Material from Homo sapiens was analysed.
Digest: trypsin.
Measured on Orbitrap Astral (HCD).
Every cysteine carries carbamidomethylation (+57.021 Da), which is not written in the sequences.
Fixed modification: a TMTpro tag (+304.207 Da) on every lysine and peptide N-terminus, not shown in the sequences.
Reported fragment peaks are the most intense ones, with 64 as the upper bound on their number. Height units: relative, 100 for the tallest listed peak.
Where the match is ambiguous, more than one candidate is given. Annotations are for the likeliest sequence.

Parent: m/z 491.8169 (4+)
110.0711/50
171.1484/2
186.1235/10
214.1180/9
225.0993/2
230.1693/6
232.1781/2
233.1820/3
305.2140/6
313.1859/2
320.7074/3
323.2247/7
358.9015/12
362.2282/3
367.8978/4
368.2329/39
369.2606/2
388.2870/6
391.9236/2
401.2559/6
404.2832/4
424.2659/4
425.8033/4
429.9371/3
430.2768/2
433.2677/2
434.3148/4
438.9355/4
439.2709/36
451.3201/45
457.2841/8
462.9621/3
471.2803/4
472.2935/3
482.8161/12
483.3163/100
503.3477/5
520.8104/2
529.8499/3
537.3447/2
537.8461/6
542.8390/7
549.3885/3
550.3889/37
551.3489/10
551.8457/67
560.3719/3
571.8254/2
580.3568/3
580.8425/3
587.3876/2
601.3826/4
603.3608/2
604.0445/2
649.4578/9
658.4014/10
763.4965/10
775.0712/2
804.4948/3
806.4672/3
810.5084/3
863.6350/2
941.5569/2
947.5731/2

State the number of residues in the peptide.
9 residues.

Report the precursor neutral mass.
Using (m/z − 1.00728) × 4, the mass is 1963.238 Da.

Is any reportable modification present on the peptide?
No modifications to list.

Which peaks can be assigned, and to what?
451.3201 y1; 550.3889 y2; 649.4578 y3; 763.4965 y4; 369.2606 b1^2; 425.8033 b2^2; 483.3163 b3^2; 551.8457 b4^2; 368.2329 b4^3; 601.3826 b5^2; 401.2559 b5^3; 658.4014 b6^2; 439.2709 b6^3; 472.2935 b7^3; 542.8390 b4-H2O^2; 186.1235 internal VN-CO; 214.1180 internal VN; 313.1859 internal VNV; 110.0711 immonium H; 305.2140 cleaved tag

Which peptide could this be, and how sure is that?
1. KLDHVNVVK | secure, 99%

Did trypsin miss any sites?
1 found, after K1.

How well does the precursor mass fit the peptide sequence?
The calculated m/z equals 491.8173; accordingly, the error equals -0.8 ppm.

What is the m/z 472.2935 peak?
That's b7^3 at m/z 472.2935, in other words the first 7 residues (KLDHVNV), charge 3+.

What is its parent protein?
Calcium/calmodulin-dependent protein kinase kinase 1 (CAMKK1, Q8N5S9), residues 205 to 213.